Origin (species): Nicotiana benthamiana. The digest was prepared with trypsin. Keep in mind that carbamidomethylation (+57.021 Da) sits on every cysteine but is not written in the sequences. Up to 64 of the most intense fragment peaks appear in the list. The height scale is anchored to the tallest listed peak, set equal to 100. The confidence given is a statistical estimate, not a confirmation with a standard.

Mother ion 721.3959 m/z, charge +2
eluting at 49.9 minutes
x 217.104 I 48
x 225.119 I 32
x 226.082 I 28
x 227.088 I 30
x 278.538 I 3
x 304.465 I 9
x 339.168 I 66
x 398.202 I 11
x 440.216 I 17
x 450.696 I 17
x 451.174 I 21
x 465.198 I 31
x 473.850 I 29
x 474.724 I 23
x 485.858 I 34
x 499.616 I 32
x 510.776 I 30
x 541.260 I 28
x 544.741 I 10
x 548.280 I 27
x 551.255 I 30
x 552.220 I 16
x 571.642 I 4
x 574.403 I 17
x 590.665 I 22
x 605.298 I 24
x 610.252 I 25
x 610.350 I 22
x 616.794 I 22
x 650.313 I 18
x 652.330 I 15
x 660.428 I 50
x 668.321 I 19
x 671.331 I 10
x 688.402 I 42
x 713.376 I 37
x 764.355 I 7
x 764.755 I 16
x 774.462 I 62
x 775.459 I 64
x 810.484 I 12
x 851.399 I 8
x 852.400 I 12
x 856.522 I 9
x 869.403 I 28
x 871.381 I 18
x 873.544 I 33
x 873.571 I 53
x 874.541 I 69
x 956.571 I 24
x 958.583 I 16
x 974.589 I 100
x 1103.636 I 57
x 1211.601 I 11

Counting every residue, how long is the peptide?
Peptide length = 13 residues.

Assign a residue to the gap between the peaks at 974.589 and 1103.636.
gap=129.047; residue=glutamate (E); residue mass=129.043

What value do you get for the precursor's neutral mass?
1440.777 Da [(m/z − 1.00728) × 2].

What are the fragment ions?
- 225.119: b(2)
- 339.168: b(3)
- 451.174: b(4)-NH3
- 551.255: b(5)-H2O
- 552.220: b(5)-NH3
- 650.313: b(6)-H2O
- 660.428: y(6)
- 668.321: b(6)
- 764.355: b(7)-H2O
- 774.462: y(7)
- 851.399: b(8)-H2O
- 856.522: y(8)-NH3
- 869.403: b(8)
- 873.544: y(8)
- 956.571: y(9)-H2O
- 974.589: y(9)
- 1103.636: y(10)

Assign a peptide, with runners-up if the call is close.
  (pyro)-QLNETVNSLLSLK (0.99)

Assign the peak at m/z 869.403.
The peak at m/z 869.403 is b(8): the first 8 residues (QLNETVNS), charge 1+.

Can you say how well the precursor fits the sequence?
Theory gives m/z 721.3985; the error is then -3.6 ppm.

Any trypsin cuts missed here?
No, none.